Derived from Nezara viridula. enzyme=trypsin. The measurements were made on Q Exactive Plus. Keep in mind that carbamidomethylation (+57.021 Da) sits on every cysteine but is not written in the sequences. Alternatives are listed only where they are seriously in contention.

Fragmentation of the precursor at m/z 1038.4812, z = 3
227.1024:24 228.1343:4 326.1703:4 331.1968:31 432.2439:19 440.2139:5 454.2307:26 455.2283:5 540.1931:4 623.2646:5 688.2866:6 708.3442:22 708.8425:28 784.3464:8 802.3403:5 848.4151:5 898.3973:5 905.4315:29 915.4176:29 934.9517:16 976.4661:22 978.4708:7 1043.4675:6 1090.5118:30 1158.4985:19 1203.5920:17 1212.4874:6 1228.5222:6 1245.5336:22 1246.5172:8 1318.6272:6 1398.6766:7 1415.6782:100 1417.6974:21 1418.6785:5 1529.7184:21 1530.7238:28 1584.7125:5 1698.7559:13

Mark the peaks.
- 227.10: internal-PE
- 228.13: internal-NI
- 326.17: internal-PDL
- 331.20: y3
- 432.24: y4
- 440.21: internal-LNPD
- 454.23: internal-PELN
- 623.26: b11(2+)
- 688.29: b6
- 708.34: y13(2+)
- 708.84: y13(2+) M+1
- 784.35: b14-NH3(2+)
- 802.34: b7
- 848.42: y7
- 898.40: b16(2+)
- 905.43: y8
- 915.42: b8
- 934.95: y17(2+)
- 976.47: y9
- 978.47: y18(2+)
- 1043.47: b9
- 1090.51: y10
- 1158.50: b10
- 1203.59: y11
- 1228.52: b11-NH3
- 1245.53: b11
- 1318.63: y12
- 1415.68: y13
- 1529.72: y14
- 1530.72: y14 M+1
- 1584.71: b14
- 1698.76: b15

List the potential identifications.
SNDNKENIQDSPELNPDLNAGTWETPSK
Estimated confidence: very strong, 99%

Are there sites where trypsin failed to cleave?
1, on the C-terminal side of K5.

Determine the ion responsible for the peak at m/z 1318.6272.
The peak at m/z 1318.6272 belongs to y12, i.e. the last 12 residues (DLNAGTWETPSK), charge 1+.